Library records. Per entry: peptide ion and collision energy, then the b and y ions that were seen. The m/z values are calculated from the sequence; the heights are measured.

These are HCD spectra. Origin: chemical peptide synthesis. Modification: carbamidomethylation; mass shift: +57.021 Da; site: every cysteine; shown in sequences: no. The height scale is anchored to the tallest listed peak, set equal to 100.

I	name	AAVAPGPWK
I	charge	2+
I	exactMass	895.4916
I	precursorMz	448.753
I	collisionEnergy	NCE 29
147.113 (int. 19.0) = y1
242.150 (int. 45.0) = b3
292.663 (int. 3.0) = y5(2+)
313.187 (int. 51.0) = b4
333.192 (int. 5.0) = y2
430.245 (int. 17.0) = y3
467.261 (int. 9.0) = b6
487.266 (int. 22.0) = y4
564.314 (int. 2.0) = b7
584.319 (int. 100.0) = y5
655.356 (int. 73.0) = y6
750.393 (int. 3.0) = b8

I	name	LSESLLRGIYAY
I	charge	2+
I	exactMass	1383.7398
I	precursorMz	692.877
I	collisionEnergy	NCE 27
182.081 (int. 100.0) = y1
201.123 (int. 30.0) = b2
253.118 (int. 98.0) = y2
330.166 (int. 6.0) = b3
416.182 (int. 36.0) = y3
417.198 (int. 14.0) = b4
428.748 (int. 9.0) = b8(2+)
485.290 (int. 15.0) = b9(2+)
530.282 (int. 8.0) = b5
566.822 (int. 17.0) = b10(2+)
586.287 (int. 2.0) = y5
592.819 (int. 2.0) = y10(2+)
602.340 (int. 13.0) = b11(2+)
643.366 (int. 2.0) = b6
742.388 (int. 24.0) = y6
799.467 (int. 22.0) = b7
855.472 (int. 40.0) = y7
856.489 (int. 31.0) = b8
968.556 (int. 16.0) = y8
969.573 (int. 98.0) = b9
1055.588 (int. 33.0) = y9
1132.636 (int. 70.0) = b10
1184.631 (int. 27.0) = y10
1203.673 (int. 42.0) = b11
1271.663 (int. 24.0) = y11

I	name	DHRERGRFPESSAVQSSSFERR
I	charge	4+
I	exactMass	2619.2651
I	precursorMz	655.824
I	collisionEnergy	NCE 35
166.114 (int. 23.0) = y2(2+)
175.119 (int. 12.0) = y1
253.093 (int. 1.0) = b2
331.220 (int. 1.0) = y2
347.685 (int. 1.0) = y5(2+)
391.201 (int. 1.0) = y6(2+)
434.717 (int. 2.0) = y7(2+)
498.746 (int. 2.0) = y8(2+)
509.247 (int. 3.0) = b13(3+)
522.922 (int. 1.0) = y14(3+)
538.237 (int. 1.0) = b4
542.269 (int. 2.0) = b14(3+)
548.281 (int. 2.0) = y9(2+)
576.294 (int. 2.0) = b9(2+)
583.799 (int. 1.0) = y10(2+)
584.956 (int. 3.0) = b15(3+)
607.331 (int. 1.0) = y4
623.978 (int. 1.0) = y16(3+)
627.315 (int. 100.0) = y11(2+)
640.816 (int. 7.0) = b10(2+)
642.977 (int. 2.0) = b17(3+)
670.831 (int. 5.0) = y12(2+)
694.363 (int. 2.0) = y5
695.019 (int. 2.0) = y18(3+)
735.353 (int. 2.0) = y13(2+)
763.366 (int. 4.0) = b13(2+)
781.395 (int. 2.0) = y6
783.879 (int. 6.0) = y14(2+)
812.901 (int. 2.0) = b14(2+)
816.058 (int. 1.0) = b21(3+)
857.413 (int. 2.0) = y15(2+)
868.427 (int. 2.0) = y7

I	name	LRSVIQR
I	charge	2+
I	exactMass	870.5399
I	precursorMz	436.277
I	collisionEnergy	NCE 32
175.119 (int. 100.0) = y1
270.192 (int. 13.0) = b2
303.178 (int. 12.0) = y2
357.224 (int. 9.0) = b3
379.735 (int. 12.0) = y6(2+)
416.262 (int. 18.0) = y3
456.293 (int. 36.0) = b4
515.330 (int. 15.0) = y4
569.377 (int. 52.0) = b5
602.362 (int. 99.0) = y5
697.436 (int. 34.0) = b6

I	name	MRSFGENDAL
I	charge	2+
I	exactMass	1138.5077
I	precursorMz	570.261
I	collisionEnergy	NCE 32
132.102 (int. 25.0) = y1
203.139 (int. 10.0) = y2
288.149 (int. 7.0) = b2
354.660 (int. 4.0) = b6(2+)
375.181 (int. 4.0) = b3
411.682 (int. 5.0) = b7(2+)
469.195 (int. 22.0) = b8(2+)
522.249 (int. 18.0) = b4
579.271 (int. 18.0) = b5
708.313 (int. 40.0) = b6
822.356 (int. 17.0) = b7
937.383 (int. 100.0) = b8
1008.420 (int. 25.0) = b9

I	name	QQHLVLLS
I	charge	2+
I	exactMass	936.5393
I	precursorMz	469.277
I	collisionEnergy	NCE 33
106.050 (int. 31.0) = y1
110.071 (int. 14.0) = Imm-H
219.134 (int. 35.0) = y2
254.137 (int. 6.0) = b4(2+)
257.124 (int. 3.0) = b2
303.672 (int. 18.0) = b5(2+)
360.214 (int. 5.0) = b6(2+)
394.183 (int. 38.0) = b3
507.267 (int. 52.0) = b4
606.336 (int. 100.0) = b5
719.420 (int. 74.0) = b6
832.504 (int. 3.0) = b7